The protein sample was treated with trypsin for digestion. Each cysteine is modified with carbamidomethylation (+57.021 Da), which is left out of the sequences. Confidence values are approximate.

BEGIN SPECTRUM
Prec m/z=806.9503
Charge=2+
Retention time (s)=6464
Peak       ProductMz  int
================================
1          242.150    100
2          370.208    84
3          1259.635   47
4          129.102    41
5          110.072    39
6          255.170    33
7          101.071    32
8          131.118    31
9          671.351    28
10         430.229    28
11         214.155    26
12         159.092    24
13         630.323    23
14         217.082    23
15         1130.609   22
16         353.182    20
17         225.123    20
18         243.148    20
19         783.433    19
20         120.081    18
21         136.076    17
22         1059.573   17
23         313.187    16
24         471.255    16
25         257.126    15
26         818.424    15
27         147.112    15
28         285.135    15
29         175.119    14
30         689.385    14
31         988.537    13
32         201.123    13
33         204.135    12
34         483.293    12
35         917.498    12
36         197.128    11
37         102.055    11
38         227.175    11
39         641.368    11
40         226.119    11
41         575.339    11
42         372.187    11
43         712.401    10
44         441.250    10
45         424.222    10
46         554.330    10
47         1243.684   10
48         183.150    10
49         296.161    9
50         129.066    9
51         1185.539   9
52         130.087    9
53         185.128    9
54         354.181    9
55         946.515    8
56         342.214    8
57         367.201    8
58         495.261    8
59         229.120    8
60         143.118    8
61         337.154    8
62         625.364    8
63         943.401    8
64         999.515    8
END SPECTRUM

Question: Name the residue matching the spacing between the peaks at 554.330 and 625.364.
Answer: The separation is 71.034, consistent with alanine (A) at residue mass 71.037.

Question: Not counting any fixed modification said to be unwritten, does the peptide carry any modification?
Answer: No, none to report.

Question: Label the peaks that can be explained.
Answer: 242.15 (b2), 370.21 (b3), 101.07 (imm Q), 214.16 (a2), 1130.61 (y11), 353.18 (b3-17), 225.12 (b2-17), 1059.57 (y10), 313.19 (int QIA), 471.26 (int VENK), 818.42 (y7), 689.39 (y6), 988.54 (y9), 483.29 (b4), 917.50 (y8), 102.06 (imm E), 575.34 (y5), 372.19 (int ENK), 554.33 (b5), 1243.68 (y12), 342.21 (a3), 229.12 (y2-18), 625.36 (b6)

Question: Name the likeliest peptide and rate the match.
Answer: LQQIAAAVENKVTDL (prob. 99%)

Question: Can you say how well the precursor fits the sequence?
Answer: Error in ppm: +1.8 (calculated m/z 806.9489).

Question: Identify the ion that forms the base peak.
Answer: The peak at m/z 242.150 is the ion b2, which here means the first 2 residues (LQ), charge 1+.